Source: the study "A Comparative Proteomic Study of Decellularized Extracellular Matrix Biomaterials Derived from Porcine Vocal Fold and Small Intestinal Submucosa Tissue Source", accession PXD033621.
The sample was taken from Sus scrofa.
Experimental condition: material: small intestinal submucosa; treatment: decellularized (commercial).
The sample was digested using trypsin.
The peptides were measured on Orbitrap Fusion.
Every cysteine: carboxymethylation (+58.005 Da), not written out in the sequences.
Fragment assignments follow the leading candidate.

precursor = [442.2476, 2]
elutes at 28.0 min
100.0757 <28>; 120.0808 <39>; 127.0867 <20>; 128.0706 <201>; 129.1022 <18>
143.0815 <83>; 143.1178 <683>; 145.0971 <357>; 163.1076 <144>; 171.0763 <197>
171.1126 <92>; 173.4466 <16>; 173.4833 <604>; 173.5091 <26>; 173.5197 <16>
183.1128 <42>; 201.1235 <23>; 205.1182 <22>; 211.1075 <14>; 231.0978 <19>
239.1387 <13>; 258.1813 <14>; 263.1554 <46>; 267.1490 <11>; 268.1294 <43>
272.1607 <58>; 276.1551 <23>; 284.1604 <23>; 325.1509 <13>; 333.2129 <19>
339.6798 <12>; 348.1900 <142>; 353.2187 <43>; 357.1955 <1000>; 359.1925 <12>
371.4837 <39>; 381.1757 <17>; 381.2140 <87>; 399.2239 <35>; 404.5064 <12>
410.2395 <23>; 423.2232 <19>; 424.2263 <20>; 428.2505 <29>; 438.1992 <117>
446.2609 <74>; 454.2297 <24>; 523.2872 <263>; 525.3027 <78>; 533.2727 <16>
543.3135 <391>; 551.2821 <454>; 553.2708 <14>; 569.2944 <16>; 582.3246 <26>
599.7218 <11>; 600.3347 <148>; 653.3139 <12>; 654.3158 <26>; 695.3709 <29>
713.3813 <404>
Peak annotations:
129.1022,y1-H2O
143.0815,internal-P(ox)G-CO
143.1178,a2
171.0763,internal-P(ox)G
171.1126,b2
263.1554,y5-H2O++
268.1294,internal-P(ox)GP
272.1607,y5++
276.1551,y2
284.1604,b3
348.1900,y7-H2O++
357.1955,y7++
381.2140,internal-LP(ox)GP
428.2505,y4-H2O
446.2609,y4
525.3027,y5-H2O
543.3135,y5
582.3246,y6-H2O
600.3347,y6
695.3709,y7-H2O
713.3813,y7
Best candidate: GLP(ox)GPLGEK (0.55) or GLP(ox)GLPGEK (0.15) or anything else (0.30)
The order of two neighbouring residues is in doubt.